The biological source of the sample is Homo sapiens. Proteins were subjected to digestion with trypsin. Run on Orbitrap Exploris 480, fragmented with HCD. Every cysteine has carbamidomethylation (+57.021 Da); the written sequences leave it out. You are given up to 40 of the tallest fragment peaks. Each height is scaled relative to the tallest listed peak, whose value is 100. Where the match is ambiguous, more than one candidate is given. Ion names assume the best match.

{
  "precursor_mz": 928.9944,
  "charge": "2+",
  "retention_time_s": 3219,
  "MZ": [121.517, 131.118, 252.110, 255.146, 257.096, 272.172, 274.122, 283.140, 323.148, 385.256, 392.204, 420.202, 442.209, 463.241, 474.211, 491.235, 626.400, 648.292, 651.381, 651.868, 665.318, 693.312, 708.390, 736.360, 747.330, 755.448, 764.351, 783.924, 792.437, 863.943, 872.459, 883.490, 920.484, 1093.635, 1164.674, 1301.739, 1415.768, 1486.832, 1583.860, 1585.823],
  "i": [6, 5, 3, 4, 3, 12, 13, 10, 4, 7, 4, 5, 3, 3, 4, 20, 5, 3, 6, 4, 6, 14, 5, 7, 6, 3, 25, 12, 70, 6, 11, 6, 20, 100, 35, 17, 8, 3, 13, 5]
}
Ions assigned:
- int NH, 252.110
- y2-NH3, 255.146
- y2, 272.172
- b2, 274.122
- int PAN, 283.140
- int ANH, 323.148
- y3, 385.256
- int PANH, 420.202
- b4, 442.209
- int PANHA, 491.235
- y6, 626.400
- y12(2+), 651.381
- a6, 665.318
- b6, 693.312
- y13(2+), 708.390
- a7, 736.360
- b7-NH3, 747.330
- y7, 755.448
- b7, 764.351
- y15-NH3(2+), 783.924
- y15(2+), 792.437
- y16-NH3(2+), 863.943
- y16(2+), 872.459
- y8, 883.490
- prec-NH3(2+), 920.484
- y10, 1093.635
- y11, 1164.674
- y12, 1301.739
- y13, 1415.768
- y14, 1486.832
- y15, 1583.860
- b15, 1585.823
Proposed sequence: LCPANHAPLQEAAVIPR, 0.99
Intensity explained: 94%
Bond coverage: 12 of 16
Organism: Homo sapiens
Measured neutral mass: 1855.974 Da